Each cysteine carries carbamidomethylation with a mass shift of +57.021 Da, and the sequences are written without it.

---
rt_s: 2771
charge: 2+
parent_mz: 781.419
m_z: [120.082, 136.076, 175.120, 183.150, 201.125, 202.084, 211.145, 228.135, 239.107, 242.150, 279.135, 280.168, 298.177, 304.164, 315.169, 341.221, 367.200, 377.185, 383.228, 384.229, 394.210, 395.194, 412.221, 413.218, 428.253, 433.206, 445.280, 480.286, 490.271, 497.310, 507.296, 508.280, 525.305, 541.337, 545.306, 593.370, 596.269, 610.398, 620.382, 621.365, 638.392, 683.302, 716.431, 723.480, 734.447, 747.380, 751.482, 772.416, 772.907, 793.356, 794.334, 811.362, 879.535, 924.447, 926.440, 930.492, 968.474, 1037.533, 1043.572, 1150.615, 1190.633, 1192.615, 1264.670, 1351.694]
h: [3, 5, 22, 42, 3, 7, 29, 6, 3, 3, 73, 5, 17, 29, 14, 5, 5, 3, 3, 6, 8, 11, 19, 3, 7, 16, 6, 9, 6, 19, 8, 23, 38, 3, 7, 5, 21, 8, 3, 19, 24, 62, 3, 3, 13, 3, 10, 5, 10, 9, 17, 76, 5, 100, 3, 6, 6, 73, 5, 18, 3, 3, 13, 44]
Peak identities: y1 = 175.12 | y2 = 304.16 | y3 = 433.21 | y4 = 596.27 | y5 = 683.30 | y6 = 811.36 | y7 = 924.45 | y8 = 1037.53 | y9 = 1150.62 | y10 = 1264.67 | y11 = 1351.69 | b2 = 211.15 | b3 = 298.18 | b4 = 412.22 | b5 = 525.31 | b6 = 638.39 | b7 = 751.48 | b8 = 879.54 | y6-18 = 793.36 | y6-17 = 794.33 | b3-18 = 280.17 | b4-18 = 394.21 | b4-17 = 395.19 | b5-18 = 507.30 | b5-17 = 508.28 | b6-18 = 620.38 | b6-17 = 621.37 | b7-17 = 734.45 | a2 = 183.15 | a4 = 384.23 | a5 = 497.31 | a6 = 610.40 | a7 = 723.48 | p-18^2 = 772.42 | p-17^2 = 772.91 | int(LS) = 201.13 | int(SN) = 202.08 | int(NL) = 228.14 | int(LQ) = 242.15 | int(LSN) = 315.17 | int(NLL) = 341.22 | int(LSNL) = 428.25 | imm Y = 136.08
Assignment: PLSNLLLQSYEER
How sure: 0.99
Modified residues: none | Molecular formula: C69H112N18O23 | Explained intensity: 85% | Cleavages seen: 11 of 12 | Source protein: Coiled-coil domain-containing protein 97 (CCDC97, Q96F63)

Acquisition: Source species: Homo sapiens. These are HCD spectra.